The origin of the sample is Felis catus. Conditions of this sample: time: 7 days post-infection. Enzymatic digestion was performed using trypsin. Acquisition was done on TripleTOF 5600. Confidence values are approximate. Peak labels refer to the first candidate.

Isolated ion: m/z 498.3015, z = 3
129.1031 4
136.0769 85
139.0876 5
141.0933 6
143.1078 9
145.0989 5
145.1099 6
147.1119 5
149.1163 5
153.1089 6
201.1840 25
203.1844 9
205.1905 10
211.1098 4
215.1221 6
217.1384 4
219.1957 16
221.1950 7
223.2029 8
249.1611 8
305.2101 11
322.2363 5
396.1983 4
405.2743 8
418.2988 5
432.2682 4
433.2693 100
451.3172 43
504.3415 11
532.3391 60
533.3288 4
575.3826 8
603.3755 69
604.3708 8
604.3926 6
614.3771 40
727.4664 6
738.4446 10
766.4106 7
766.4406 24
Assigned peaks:
136.0769	Y immonium
305.2101	intact tag
405.2743	a1
433.2693	b1
451.3172	y1
504.3415	a2
532.3391	b2
575.3826	a3
603.3755	b3
614.3771	y2
727.4664	y3
738.4446	a4
766.4406	b4
Candidates:
1. [iTRAQ8plex]-QVAYIYK[iTRAQ8plex]: high
Mods: an iTRAQ 8-plex tag on the N-terminus and an iTRAQ 8-plex tag on K7
Calculated monoisotopic mass: 1491.8911 Da
Precursor error: -5.6 ppm
Matched intensity: 71%
Bonds covered: 6 of 6
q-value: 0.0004
Taxon: Felis catus
Measured neutral mass: 1491.883 Da
Residues the ladder does not order: none